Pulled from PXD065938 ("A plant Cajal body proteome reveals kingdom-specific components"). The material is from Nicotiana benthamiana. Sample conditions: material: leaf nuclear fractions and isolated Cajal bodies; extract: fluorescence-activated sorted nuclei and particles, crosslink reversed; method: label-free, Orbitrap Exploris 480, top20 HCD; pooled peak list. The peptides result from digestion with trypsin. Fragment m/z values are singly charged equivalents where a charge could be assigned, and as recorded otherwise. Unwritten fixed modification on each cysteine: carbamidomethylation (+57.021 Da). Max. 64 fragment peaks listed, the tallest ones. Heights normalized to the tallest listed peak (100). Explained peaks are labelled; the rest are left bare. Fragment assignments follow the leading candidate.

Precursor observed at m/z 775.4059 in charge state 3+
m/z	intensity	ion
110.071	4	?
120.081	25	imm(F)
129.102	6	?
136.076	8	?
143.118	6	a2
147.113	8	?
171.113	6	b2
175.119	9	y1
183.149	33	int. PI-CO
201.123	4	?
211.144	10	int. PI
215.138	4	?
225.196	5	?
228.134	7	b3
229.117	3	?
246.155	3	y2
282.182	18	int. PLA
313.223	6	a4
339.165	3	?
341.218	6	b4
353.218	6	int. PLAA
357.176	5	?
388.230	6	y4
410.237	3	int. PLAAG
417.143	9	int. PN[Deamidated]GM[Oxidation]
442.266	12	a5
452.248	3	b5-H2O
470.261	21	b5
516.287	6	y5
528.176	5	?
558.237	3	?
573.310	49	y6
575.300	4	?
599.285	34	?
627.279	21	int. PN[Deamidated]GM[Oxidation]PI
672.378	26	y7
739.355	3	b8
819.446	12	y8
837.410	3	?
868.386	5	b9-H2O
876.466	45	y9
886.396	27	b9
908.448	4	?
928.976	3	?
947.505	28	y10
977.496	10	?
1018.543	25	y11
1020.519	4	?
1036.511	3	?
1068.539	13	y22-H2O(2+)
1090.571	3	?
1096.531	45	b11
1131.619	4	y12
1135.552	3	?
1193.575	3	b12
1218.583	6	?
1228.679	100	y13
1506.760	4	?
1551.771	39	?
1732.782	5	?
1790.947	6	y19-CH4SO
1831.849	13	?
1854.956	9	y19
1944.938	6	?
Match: GLGLEPN[Deamidated]GM[Oxidation]PIPLAAGFVGQAAAR
Reliability: fairly high, 95%
Mass error: -1.5 ppm; Precursor neutral mass: 2323.196 Da